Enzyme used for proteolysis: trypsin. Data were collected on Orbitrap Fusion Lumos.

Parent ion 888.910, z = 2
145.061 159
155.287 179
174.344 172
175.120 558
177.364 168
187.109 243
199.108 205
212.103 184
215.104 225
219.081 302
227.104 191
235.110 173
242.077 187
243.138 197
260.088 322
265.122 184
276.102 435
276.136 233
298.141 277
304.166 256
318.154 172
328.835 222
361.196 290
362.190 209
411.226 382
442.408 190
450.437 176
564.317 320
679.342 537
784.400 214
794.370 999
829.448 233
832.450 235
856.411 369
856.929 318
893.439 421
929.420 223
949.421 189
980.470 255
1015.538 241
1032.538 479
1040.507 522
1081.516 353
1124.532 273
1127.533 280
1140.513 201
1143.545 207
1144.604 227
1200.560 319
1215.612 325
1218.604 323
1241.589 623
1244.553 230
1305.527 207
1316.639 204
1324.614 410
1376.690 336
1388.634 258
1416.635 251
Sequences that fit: {"GMSIM[Oxidation]NSFVN[Deamidated]DLFER": "99%"}
Elemental formula: C76H117N19O26S2; Bonds covered: 11 of 14; Neutral mass: 1775.805 Da; Stretches of unproven order: G1-S3, L12-F13
Marked peaks:
- 175.120: y_1
- 276.102: b_3
- 304.166: y_2
- 564.317: y_4
- 679.342: y_5
- 794.370: y_6
- 893.439: y_7
- 1040.507: y_8
- 1127.533: y_9
- 1241.589: y_10
- 1324.614: y_11-CH4SO
- 1388.634: y_11